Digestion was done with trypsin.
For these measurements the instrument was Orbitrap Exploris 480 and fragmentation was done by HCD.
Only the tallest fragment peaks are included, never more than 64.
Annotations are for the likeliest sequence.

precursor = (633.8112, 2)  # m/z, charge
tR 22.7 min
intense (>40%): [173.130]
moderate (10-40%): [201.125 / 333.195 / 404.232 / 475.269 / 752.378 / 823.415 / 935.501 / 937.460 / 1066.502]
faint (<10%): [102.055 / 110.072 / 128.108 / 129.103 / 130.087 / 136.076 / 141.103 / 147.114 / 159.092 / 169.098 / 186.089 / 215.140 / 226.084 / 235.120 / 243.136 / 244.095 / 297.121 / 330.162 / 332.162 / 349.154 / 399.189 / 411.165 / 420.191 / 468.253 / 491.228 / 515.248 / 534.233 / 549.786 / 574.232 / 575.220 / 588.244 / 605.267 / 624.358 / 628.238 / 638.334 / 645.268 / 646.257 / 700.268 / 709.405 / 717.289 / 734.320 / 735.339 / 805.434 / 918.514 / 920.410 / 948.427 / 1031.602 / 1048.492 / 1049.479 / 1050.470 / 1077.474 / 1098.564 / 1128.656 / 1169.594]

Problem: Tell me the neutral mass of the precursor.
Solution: The neutral mass is 1265.608 Da, from (m/z − 1.00728) × 2.

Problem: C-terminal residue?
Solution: Lysine (K).

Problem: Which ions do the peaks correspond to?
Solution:
y1 +K: 147.114
y2 +W: 333.195
y3 +A: 404.232
y4 +A: 475.269
y5 +Y: 638.334
y6 +N: 752.378
y7 +A: 823.415
y8 +N: 937.460
y9 +E: 1066.502
b2 +SI: 201.125
b5 +ENA: 515.248
y1-H2O: 129.103
y1-NH3: 130.087
y9-H2O: 1048.492
y9-NH3: 1049.479
a2: 173.130
internal NA: 186.089
internal IE-CO: 215.140
internal EN-H2O: 226.084
internal IE: 243.136
internal EN: 244.095
internal ANY: 349.154
internal ANYA: 420.191
imm E: 102.055
imm Y: 136.076
imm W: 159.092

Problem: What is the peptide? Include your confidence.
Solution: SIENANYAAWK
Reliability: 0.99

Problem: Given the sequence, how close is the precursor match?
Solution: Taking 633.8093 as the calculated m/z, the error equals +3.0 ppm.